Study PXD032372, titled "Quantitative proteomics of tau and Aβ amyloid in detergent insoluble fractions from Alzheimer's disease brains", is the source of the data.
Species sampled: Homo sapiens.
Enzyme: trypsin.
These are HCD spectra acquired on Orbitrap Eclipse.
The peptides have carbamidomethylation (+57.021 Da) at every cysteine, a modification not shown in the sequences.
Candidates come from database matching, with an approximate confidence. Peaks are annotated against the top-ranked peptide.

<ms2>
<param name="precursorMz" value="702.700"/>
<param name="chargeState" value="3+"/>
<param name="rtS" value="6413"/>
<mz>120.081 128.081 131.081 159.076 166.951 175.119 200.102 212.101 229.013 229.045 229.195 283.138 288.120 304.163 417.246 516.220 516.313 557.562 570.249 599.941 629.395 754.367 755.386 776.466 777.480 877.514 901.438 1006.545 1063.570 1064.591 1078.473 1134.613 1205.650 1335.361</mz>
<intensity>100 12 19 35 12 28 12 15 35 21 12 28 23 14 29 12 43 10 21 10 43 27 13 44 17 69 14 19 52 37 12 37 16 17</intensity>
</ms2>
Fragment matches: 120.081 -> imm F; 131.081 -> a2; 159.076 -> b2; 175.119 -> y1; 200.102 -> int(AAG); 212.101 -> int(PN); 283.138 -> int(PNA); 288.120 -> b3; 304.163 -> y2; 417.246 -> y3; 516.313 -> y4; 570.249 -> b6; 629.395 -> y5; 754.367 -> b8; 776.466 -> y6; 877.514 -> y7; 901.438 -> b9; 1006.545 -> y8; 1063.570 -> y9; 1134.613 -> y10; 1205.650 -> y11
Peptide call: SAEPNALAFAAGETFLVLER
Confidence in the match: 99%
Lower-ranked matches: n/a
Modifications: none | Elemental formula: C95H148N24O30 | Monoisotopic mass: 2105.0793 Da | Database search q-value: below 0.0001 | Source protein: NCK-interacting protein with SH3 domain (NCKIPSD, Q9NZQ3) | Position in protein: 10-29 | Species: Homo sapiens | Neutral mass: 2105.078 Da | Order taken from the database: S1-A2, P4-A6, L7-A8